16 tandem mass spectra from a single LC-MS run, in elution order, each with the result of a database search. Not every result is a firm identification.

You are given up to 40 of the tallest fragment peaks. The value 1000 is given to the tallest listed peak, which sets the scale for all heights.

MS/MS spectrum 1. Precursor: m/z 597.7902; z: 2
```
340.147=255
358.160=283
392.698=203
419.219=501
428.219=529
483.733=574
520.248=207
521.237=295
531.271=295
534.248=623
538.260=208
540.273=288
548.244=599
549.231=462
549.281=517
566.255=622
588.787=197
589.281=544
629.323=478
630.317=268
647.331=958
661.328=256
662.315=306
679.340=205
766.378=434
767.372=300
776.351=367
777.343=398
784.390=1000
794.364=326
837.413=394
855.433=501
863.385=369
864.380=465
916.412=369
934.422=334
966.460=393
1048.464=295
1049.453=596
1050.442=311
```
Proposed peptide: unassigned
Neutral mass: 1193.566 Da

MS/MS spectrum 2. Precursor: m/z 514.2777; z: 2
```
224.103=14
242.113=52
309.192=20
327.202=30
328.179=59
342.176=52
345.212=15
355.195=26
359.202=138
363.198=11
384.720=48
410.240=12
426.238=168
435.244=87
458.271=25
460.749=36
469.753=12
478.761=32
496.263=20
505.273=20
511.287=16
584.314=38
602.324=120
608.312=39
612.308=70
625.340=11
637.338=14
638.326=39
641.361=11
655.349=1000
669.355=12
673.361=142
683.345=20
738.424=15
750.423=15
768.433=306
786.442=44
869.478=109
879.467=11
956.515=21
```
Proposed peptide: no peptide assigned
Neutral mass: 1026.541 Da

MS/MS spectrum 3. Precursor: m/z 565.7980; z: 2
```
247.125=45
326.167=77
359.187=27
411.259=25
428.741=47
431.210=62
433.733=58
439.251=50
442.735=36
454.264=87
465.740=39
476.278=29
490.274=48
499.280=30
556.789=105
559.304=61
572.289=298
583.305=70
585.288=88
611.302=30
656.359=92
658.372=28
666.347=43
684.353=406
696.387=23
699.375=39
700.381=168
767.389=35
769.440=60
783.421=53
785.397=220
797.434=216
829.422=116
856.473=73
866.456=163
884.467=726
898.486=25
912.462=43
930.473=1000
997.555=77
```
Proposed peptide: LSEELAIQLD
Chance of being right: 70%
Neutral mass: 1129.581 Da
Peak assignments: 247.125 y2 | 559.304 y5 | 930.473 y8 | 572.289 b5 | 884.467 b8 | 997.555 b9 | 783.421 y7-H2O | 912.462 y8-H2O | 866.456 b8-H2O | 856.473 a8 | 556.789 precursor-H2O(2+)

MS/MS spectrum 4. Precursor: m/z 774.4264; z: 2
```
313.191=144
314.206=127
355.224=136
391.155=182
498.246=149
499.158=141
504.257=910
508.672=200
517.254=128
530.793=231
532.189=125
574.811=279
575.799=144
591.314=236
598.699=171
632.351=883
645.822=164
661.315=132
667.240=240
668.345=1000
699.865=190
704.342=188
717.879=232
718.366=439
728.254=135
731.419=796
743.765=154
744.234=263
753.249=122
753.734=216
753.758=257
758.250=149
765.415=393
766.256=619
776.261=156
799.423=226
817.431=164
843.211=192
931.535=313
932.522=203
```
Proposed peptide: IVTSSETVVKPMTR
Chance of being right: 99%
Modified residues: none | Organism: Homo sapiens | Neutral mass: 1546.838 Da
Peak assignments: 504.257 y4 | 632.351 y5 | 731.419 y6 | 931.535 y8 | 530.793 y9(2+) | 668.345 y12(2+) | 717.879 y13(2+) | 314.206 b3 | 718.366 b7 | 817.431 b8 | 799.423 b8-H2O | 765.415 precursor-H2O(2+)

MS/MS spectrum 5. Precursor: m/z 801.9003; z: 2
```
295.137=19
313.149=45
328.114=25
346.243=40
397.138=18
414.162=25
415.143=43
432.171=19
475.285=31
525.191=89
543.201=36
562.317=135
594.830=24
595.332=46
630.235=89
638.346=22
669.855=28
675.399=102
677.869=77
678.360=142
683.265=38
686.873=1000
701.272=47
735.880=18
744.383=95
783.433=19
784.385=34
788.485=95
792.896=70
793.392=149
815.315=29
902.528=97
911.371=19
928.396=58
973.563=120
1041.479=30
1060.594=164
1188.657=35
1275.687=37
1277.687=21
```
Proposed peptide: DDPSQSTNVLGE[Methyl]AKK
Chance of being right: 40%
Neutral mass: 1601.786 Da
Peak assignments: 346.243 y3 | 973.563 y9 | 1060.594 y10 | 1188.657 y11 | 594.830 y11(2+) | 1275.687 y12 | 638.346 y12(2+) | 686.873 y13(2+) | 744.383 y14(2+) | 328.114 b3 | 415.143 b4 | 543.201 b5 | 630.235 b6 | 677.869 y13-H2O(2+) | 678.360 y13-NH3(2+) | 735.880 y14-NH3(2+) | 397.138 b4-H2O | 525.191 b5-H2O | 792.896 precursor-H2O(2+) | 793.392 precursor-NH3(2+) | 295.137 int(PSQ-H2O) | 313.149 int(PSQ)

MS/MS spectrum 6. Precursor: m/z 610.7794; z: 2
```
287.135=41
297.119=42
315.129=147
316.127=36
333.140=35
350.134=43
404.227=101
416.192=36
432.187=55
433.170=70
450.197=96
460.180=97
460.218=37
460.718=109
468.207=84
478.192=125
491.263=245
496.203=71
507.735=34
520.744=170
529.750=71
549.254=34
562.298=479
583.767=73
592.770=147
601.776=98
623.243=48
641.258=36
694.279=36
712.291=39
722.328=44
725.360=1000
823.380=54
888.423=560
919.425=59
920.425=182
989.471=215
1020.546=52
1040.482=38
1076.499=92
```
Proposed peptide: SGSTYYASWAK
Chance of being right: 99%
Modified residues: none | Neutral mass: 1219.544 Da | Termini: one end was not made by the enzyme
Peak assignments: 404.227 y3 | 491.263 y4 | 562.298 y5 | 725.360 y6 | 888.423 y7 | 989.471 y8 | 1076.499 y9 | 333.140 b4 | 496.203 b5 | 529.750 y9-H2O(2+) | 315.129 b4-H2O | 478.192 b5-H2O | 641.258 b6-H2O | 712.291 b7-H2O | 468.207 a5 | 601.776 precursor-H2O(2+) | 416.192 int(ASWA)

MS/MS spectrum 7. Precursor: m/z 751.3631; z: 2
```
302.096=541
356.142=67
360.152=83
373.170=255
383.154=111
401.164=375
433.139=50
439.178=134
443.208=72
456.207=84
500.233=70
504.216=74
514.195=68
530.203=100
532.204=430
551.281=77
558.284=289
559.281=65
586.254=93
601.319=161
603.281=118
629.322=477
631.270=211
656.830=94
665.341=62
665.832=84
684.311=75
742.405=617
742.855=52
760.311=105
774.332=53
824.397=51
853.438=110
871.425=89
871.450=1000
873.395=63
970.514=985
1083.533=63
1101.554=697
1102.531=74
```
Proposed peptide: GDEVMVELAEN[Ammonia-loss]GKK
Chance of being right: 70%
Neutral mass: 1500.712 Da
Peak assignments: 558.284 y5 | 629.322 y6 | 742.405 y7 | 871.450 y8 | 970.514 y9 | 1101.554 y10 | 551.281 y10(2+) | 665.341 y12(2+) | 302.096 b3 | 401.164 b4 | 532.204 b5 | 631.270 b6 | 760.311 b7 | 873.395 b8 | 853.438 y8-H2O | 383.154 b4-H2O | 514.195 b5-H2O | 373.170 a4 | 443.208 int(ELAE)

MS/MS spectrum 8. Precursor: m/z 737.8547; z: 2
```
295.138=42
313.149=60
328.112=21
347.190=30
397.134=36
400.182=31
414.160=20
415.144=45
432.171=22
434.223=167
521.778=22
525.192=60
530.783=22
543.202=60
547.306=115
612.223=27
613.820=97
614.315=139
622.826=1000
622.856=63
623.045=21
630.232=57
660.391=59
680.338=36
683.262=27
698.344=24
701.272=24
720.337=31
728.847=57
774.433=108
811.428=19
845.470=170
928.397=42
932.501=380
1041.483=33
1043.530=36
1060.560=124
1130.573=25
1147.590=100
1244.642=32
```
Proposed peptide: not identified
Neutral mass: 1473.695 Da

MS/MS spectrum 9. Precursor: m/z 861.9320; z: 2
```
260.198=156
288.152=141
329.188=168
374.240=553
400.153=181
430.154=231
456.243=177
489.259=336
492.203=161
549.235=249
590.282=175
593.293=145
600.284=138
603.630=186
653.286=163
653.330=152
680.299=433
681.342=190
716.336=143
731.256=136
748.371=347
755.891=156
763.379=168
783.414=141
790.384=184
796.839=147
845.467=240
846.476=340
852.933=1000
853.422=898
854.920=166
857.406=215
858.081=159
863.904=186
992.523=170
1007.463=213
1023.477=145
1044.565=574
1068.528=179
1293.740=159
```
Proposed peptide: unidentified
Neutral mass: 1721.849 Da

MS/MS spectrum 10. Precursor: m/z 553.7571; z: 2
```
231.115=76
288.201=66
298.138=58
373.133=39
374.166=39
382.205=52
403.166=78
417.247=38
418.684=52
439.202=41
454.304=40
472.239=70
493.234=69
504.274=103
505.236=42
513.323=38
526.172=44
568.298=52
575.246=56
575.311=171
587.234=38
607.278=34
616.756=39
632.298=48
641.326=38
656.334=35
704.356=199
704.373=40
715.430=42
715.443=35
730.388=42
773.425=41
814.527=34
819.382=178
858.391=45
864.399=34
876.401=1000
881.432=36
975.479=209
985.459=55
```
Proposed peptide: MVGDEASELR
Chance of being right: 99%
Modified residues: none | Organism: Homo sapiens | Neutral mass: 1105.500 Da | Termini: one end was not made by the enzyme
Peak assignments: 288.201 y2 | 417.247 y3 | 504.274 y4 | 575.311 y5 | 704.356 y6 | 819.382 y7 | 876.401 y8 | 975.479 y9 | 231.115 b2 | 403.166 b4 | 858.391 y8-H2O | 373.133 int(GDEA)

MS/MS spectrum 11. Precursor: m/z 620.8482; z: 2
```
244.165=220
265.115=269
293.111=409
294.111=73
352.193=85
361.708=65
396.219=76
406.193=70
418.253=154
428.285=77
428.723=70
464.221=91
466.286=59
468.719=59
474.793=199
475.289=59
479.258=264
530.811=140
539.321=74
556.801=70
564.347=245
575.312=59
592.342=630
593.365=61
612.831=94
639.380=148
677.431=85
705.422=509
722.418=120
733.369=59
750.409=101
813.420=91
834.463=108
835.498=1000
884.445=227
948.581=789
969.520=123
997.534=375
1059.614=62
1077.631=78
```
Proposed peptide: YEILT[Dehydrated]PNAIPK
Chance of being right: 90%
Modified residues: dehydration on T5 | Neutral mass: 1239.682 Da
Peak assignments: 244.165 y2 | 428.285 y4 | 639.380 y6 | 722.418 y7 | 361.708 y7(2+) | 835.498 y8 | 418.253 y8(2+) | 948.581 y9 | 474.793 y9(2+) | 1077.631 y10 | 539.321 y10(2+) | 293.111 b2 | 406.193 b3 | 813.420 b7 | 884.445 b8 | 997.534 b9 | 466.286 y9-NH3(2+) | 1059.614 y10-H2O | 530.811 y10-NH3(2+) | 265.115 a2 | 396.219 int(PNAI)

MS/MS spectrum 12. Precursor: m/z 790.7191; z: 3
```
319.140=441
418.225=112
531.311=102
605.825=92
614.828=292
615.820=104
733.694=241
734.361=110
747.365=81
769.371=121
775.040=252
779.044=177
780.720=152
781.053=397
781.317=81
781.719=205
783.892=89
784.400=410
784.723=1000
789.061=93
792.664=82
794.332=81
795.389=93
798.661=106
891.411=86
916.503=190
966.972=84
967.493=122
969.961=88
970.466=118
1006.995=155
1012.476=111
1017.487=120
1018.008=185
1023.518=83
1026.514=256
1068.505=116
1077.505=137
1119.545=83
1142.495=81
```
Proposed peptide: NGFIQSLKDDPSQSANLLAEAK, carrying an aluminium ion in place of three protons (+23.958 Da) at an undetermined site
Chance of being right: 40%
Neutral mass: 2369.135 Da
Peak assignments: 418.225 y4 | 531.311 y5 | 916.503 y9 | 614.828 y12(2+) | 969.961 y18(2+) | 1026.514 y19(2+) | 733.694 y20(3+) | 319.140 b3 | 1142.495 b10 | 1012.476 b19(2+) | 605.825 y12-H2O(2+) | 1017.487 y19-H2O(2+) | 1018.008 y19-NH3(2+) | 1119.545 y21-H2O(2+) | 1068.505 b20-NH3(2+) | 784.723 precursor-H2O(3+) | 970.466 y18(2+)+i

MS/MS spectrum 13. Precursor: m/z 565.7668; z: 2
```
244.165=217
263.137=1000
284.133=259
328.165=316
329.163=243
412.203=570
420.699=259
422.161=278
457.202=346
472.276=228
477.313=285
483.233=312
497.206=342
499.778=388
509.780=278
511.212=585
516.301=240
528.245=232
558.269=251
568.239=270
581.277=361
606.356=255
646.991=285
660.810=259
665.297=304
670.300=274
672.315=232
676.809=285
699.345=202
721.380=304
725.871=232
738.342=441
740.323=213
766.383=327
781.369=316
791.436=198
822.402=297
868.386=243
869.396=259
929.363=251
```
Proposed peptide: QEAQAGPWPF
Chance of being right: 55%
Neutral mass: 1129.519 Da
Peak assignments: 263.137 y2 | 457.202 b4 | 528.245 b5 | 868.386 b8 | 511.212 b5-NH3 | 568.239 b6-NH3 | 665.297 b7-NH3 | 869.396 b8+i

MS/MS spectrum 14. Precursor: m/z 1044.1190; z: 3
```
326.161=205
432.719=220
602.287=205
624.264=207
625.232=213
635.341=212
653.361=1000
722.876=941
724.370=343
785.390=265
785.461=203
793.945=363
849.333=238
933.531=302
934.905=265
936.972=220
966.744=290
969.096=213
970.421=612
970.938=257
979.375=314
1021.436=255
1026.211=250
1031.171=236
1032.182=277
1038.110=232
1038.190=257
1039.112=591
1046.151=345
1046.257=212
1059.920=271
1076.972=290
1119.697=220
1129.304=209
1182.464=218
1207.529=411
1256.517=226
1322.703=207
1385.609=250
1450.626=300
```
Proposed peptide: MTEEEVEMLVAGHEDSN[Deamidated]GC[Carbamidomethyl]INYEAFVR
Chance of being right: 15%
Lower-ranked matches: MTEEEVEMLVAGHEDSNGC[Carbamidomethyl]IN[Deamidated]YEAFVR (prob. 10%)
Neutral mass: 3129.335 Da
Peak assignments (best match): 934.905 y16(2+) | 970.421 y17(2+) | 979.375 b8 | 1038.110 precursor-H2O(3+)

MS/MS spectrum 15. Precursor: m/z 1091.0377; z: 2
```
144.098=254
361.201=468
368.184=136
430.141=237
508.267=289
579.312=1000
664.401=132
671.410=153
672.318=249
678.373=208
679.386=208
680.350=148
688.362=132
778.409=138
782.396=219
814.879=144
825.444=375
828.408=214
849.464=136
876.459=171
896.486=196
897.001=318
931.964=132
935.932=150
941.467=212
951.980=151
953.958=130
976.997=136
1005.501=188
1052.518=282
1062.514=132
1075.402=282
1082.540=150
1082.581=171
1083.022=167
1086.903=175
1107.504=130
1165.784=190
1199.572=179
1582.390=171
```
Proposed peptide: no confident match
Neutral mass: 2180.061 Da

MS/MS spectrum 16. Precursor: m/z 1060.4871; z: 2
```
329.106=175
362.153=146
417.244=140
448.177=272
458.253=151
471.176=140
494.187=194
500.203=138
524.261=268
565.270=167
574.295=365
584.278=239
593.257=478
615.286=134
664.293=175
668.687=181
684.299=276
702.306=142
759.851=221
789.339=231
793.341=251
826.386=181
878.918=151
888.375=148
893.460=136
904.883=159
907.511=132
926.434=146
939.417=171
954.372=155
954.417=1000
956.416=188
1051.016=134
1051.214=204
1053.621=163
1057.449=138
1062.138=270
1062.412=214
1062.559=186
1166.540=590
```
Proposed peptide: DSGSFVAFQNIPGSELMSSF
Chance of being right: 90%
Modified residues: none | Organism: Homo sapiens | Neutral mass: 2118.960 Da | Termini: one end was not made by the enzyme
Peak assignments: 584.278 y5 | 954.417 y9 | 494.187 b5 | 593.257 b6 | 664.293 b7 | 939.417 b9 | 1166.540 b11 | 329.106 b4-H2O | 793.341 b8-H2O

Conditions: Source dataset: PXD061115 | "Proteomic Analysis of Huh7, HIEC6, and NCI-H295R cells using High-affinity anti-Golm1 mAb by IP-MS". The sample was prepared from Homo sapiens. Sample conditions: strain: NCI-H295R; treatment: control IgG pull-down; extract: immunoprecipitation. Digest: trypsin. MS used: Bruker Daltonics timsTOF series.